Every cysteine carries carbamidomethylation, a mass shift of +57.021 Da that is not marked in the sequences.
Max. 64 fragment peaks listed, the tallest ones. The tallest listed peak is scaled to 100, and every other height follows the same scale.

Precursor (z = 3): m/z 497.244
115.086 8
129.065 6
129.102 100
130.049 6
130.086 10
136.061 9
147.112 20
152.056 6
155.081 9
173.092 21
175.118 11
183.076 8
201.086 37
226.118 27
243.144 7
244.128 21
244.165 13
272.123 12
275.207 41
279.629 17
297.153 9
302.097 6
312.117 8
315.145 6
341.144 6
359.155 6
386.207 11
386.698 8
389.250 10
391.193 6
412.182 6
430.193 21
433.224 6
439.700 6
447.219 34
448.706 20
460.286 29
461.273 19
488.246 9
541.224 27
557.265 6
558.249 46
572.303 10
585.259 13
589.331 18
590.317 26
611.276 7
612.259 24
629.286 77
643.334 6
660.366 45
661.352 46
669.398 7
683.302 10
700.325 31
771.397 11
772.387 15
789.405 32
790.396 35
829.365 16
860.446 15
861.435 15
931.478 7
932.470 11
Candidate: KDDAQAAEAEANKK at M+1
Estimated probability: 85%
Elemental formula: C60H101N19O25
Matched intensity: 70%
Backbone bonds with an ion: 12 of 13
Peaks accounted for:
mz,ion
147.112,y1
275.207,y2
389.250,y3
460.286,y4
589.331,y5
660.366,y6
789.405,y7
860.446,y8
931.478,y9
244.128,b2
359.155,b3
430.193,b4
558.249,b5
279.629,b5(2+)
629.286,b6
315.145,b6(2+)
700.325,b7
829.365,b8
129.102,y1-H2O
130.086,y1-NH3
572.303,y5-NH3
643.334,y6-NH3
771.397,y7-H2O
772.387,y7-NH3
386.698,y7-NH3(2+)
226.118,b2-H2O
341.144,b3-H2O
412.182,b4-H2O
541.224,b5-NH3
611.276,b6-H2O
612.259,b6-NH3
683.302,b7-NH3
173.092,internal-AE-CO
183.076,internal-AE-H2O
201.086,internal-AE
243.144,internal-NK
272.123,internal-AAE
302.097,internal-DDA

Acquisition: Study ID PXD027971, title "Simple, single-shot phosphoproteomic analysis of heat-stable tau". Organisms in this study: Macaca mulatta and Rattus norvegicus. The sample: material: dorsolateral prefrontal cortex; time: 19.5 years of age; age group: aged, low tau phosphorylation; extract: heat-stable fraction, TiO2 phosphopeptide enrichment. Enzymatic digestion was performed using trypsin. The instrument in this experiment was Q Exactive.